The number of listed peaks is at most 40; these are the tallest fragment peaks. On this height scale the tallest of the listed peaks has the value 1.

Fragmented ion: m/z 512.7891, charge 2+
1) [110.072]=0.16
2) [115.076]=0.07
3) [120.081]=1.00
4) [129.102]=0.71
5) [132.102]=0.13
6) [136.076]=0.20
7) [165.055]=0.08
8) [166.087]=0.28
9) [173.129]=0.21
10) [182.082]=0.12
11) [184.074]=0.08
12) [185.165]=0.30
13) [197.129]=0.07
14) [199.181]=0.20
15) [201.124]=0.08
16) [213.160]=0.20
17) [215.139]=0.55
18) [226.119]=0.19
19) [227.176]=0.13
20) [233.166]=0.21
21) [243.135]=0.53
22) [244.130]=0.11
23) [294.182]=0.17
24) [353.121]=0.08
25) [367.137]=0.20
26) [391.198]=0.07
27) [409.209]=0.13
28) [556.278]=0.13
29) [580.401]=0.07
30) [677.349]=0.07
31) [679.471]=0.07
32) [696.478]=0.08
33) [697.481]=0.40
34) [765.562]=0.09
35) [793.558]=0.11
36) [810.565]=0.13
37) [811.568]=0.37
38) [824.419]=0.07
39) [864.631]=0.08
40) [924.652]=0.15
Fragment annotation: imm. F = 120.081, y1 = 166.087, a2 = 215.139, b2 = 243.135, y2 = 294.182, y3-18 = 391.198, y3 = 409.209, y4 = 556.278
Proposed sequence: LELLFDKF (confidence 0.99)
Molecular formula: C51H77N9O13
Calculated mass: 1023.5641 Da
Error: -0.4 ppm
Matched intensity: 35%
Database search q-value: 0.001
Neutral mass: 1023.564 Da
Residues the ladder does not order: L1-E2

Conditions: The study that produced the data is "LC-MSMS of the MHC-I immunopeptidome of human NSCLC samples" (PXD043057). Sample source (organism): Homo sapiens. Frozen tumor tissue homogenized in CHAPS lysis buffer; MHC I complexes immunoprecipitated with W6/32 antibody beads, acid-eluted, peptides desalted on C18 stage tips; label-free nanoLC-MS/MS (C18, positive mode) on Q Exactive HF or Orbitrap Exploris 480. Recorded for this sample: material: lung tumor tissue; clinical group: non-small cell lung carcinoma; extract: MHC class I immunoprecipitation (W6/32), eluted peptides. Data were acquired on peptides that had not been treated with a protease.